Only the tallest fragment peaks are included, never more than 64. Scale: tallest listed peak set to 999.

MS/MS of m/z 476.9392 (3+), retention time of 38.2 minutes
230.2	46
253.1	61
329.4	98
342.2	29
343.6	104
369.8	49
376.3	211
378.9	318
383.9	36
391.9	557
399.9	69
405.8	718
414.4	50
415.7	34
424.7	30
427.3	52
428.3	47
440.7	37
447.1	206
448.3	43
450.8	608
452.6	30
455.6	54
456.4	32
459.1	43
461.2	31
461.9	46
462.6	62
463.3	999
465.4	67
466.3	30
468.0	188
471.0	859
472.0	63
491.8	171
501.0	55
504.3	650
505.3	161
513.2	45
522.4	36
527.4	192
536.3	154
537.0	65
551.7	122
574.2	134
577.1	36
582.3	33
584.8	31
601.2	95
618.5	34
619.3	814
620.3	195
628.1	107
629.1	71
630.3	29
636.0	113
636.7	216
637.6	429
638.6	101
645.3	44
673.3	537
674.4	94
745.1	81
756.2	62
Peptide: [+229.1629]-AIC[+57.0215]VHDGAK[+229.1629] (confidence 0.99)
Modifications: a TMT 6/10/11-plex tag on the N-terminus, carbamidomethylation on C3 and a TMT 6/10/11-plex tag on K9; Molecular formula: C56[13C]8H107N15[15N]2O17S; Mass error: -0.2 ppm; Protein: Aspartate--tRNA ligase, mitochondrial (Dars2, Q8BIP0); Location: 368-376; Taxon: Mus musculus; Stretches of unproven order: A1-C3
What each peak is:
y1 376.3
y5++ 378.9
b5++ 405.8
b6++ 463.3
parent-H2O+++ 471.0
b7++ 491.8
y3 504.3
y3 isotope 505.3
b8++ 527.4
b3 574.2
y4 619.3
y4 isotope 620.3
b4 673.3
b4 isotope 674.4

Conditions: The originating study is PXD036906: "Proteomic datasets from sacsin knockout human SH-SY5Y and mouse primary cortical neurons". Sample from Mus musculus. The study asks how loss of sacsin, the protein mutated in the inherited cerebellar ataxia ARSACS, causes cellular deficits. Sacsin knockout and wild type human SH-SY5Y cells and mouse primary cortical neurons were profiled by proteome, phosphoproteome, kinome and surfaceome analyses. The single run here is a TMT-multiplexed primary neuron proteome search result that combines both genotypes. The enzyme used for digestion was trypsin. Frag. method: CID. Fragments were measured at unit resolution, so match them within 0.5 m/z.